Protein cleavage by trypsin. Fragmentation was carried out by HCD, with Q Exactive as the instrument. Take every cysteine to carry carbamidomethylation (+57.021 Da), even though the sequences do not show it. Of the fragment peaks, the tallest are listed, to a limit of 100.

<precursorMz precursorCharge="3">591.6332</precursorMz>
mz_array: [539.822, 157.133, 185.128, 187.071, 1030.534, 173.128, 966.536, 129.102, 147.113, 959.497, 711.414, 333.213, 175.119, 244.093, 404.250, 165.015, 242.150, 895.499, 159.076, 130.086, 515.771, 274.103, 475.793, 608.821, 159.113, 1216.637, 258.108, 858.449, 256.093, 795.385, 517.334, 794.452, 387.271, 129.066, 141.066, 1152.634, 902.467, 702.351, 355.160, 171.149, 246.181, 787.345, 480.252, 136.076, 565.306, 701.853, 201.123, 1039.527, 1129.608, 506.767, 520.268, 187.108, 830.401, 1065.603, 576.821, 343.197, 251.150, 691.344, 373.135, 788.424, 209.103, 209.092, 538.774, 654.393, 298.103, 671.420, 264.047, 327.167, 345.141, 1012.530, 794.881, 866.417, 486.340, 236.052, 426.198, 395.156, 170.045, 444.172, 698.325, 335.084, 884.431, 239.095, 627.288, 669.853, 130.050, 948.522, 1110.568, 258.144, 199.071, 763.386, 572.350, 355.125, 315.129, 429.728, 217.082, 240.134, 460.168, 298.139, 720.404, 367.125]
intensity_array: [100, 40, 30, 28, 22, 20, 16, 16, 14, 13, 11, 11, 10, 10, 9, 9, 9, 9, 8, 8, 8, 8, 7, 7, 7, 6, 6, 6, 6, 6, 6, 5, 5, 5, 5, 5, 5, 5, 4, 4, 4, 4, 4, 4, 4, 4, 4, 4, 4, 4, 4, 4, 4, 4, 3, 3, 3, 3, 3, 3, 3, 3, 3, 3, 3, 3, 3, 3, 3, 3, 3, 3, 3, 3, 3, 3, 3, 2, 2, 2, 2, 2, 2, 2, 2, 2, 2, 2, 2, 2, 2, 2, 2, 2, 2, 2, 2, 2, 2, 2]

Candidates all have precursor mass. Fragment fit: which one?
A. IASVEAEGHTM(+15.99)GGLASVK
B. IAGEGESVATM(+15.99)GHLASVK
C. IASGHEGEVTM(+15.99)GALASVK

Answer: B, IAGEGESVATM(+15.99)GHLASVK. Matched fragment ions of the b and y series: 8 for A, 22 for B and 8 for C.

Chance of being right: 0.99
Interpreted peaks: 129.102 -> y1-H2O, 130.086 -> y1-NH3, 147.113 -> y1, 157.133 -> a2, 185.128 -> b2, 240.134 -> int SVA-H2O, 242.150 -> b3, 244.093 -> int GEG, 246.181 -> y2, 256.093 -> int GES-H2O, 258.108 -> int AGE, 258.144 -> int SVA, 274.103 -> int GES, 315.129 -> int AGEG, 333.213 -> y3, 373.135 -> int GEGE, 404.250 -> y4, 429.728 -> y8++, 480.252 -> y9++, 506.767 -> y10-H2O++, 515.771 -> y10++, 517.334 -> y5, 565.306 -> y11++, 576.821 -> y12-CH4SO++, 608.821 -> y12++, 654.393 -> y6, 669.853 -> y14-CH4SO++, 701.853 -> y14++, 702.351 -> y14++ isotope, 711.414 -> y7, 794.452 -> y8-CH4SO, 794.881 -> y16++, 830.401 -> y17++, 858.449 -> y8, 895.499 -> y9-CH4SO, 959.497 -> y9, 966.536 -> y10-CH4SO, 1012.530 -> y10-H2O, 1030.534 -> y10, 1065.603 -> y11-CH4SO, 1129.608 -> y11, 1152.634 -> y12-CH4SO, 1216.637 -> y12